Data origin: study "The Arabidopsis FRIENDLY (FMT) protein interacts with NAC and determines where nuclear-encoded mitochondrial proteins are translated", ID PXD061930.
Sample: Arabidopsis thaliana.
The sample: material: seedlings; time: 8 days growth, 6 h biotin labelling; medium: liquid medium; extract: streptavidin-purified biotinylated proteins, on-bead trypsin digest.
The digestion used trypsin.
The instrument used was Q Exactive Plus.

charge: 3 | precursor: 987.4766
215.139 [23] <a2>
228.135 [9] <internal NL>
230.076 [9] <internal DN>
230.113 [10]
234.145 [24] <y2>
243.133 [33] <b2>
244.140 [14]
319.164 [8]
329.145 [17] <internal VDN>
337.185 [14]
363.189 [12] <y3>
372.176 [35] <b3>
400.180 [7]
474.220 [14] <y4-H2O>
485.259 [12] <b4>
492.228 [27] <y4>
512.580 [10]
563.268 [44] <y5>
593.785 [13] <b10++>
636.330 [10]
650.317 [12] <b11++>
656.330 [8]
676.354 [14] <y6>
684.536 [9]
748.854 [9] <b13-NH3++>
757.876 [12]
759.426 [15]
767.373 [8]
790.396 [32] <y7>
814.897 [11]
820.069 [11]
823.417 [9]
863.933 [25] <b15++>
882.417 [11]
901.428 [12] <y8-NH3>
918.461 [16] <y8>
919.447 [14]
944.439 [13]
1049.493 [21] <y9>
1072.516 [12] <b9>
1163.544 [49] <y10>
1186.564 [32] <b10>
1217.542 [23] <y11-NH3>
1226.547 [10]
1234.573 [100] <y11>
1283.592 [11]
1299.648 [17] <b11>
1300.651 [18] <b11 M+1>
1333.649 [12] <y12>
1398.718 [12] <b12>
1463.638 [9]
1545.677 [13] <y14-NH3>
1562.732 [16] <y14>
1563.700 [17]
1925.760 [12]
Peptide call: IEELSKENENLVDNVANMQNIAEESK
Probability correct: 99%
Modifications: none
Elemental formula: C122H202N34O49S
Error: -0.0 ppm
Intensity explained: 74%
Backbone bonds with an ion: 18 of 25
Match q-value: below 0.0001
Observed mass: 2959.408 Da